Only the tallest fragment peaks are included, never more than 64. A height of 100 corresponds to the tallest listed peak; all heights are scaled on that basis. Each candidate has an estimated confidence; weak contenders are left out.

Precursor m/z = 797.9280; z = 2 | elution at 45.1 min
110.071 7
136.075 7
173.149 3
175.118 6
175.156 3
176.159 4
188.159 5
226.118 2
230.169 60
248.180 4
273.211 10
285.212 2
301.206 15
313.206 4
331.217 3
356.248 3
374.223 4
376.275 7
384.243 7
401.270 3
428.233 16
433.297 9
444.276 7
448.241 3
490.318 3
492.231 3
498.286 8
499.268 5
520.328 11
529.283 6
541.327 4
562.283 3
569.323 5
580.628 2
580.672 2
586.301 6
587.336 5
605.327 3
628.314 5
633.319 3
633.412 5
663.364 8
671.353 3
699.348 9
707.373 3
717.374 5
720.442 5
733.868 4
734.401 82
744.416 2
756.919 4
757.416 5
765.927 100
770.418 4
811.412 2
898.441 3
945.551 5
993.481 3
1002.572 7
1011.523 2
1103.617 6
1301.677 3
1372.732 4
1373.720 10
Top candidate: [TMT6plex]-M[Oxidation]DTGPQSLSGK[TMT6plex]
Reliability: 90%
PTMs: a TMT 6/10/11-plex tag on the N-terminus, oxidation on M1 and a TMT 6/10/11-plex tag on K11
Formula: C61[13C]8H117N15[15N]2O23S
Calculated mass: 1593.8438 Da
Precursor error: -1.5 ppm
Cleavages seen: 8 of 10
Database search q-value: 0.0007
Measured neutral mass: 1593.841 Da
Order not shown by the fragments: M1-D2, P5-Q6
Peaks accounted for: 376.275: y1; 433.297: y2; 520.328: y3; 633.412: y4; 720.442: y5; 945.551: y7; 1002.572: y8; 1103.617: y9; 492.231: b2; 428.233: b2-CH4SO; 529.283: b3-CH4SO; 586.301: b4-CH4SO; 811.412: b6-CH4SO; 898.441: b7-CH4SO; 1011.523: b8-CH4SO; 765.927: precursor-CH4SO²⁺; 230.169: intact tag

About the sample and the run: The sample was sourced from Mus musculus. Conditions of this sample: material: CD4+ T cell blasts; extract: streptavidin affinity purification; mixed: p110δ-AviTag vs control pull-down, unstimulated vs TCR-stimulated. Digestion of the proteins employed trypsin. Fragmentation: HCD; instrument: Q Exactive Plus.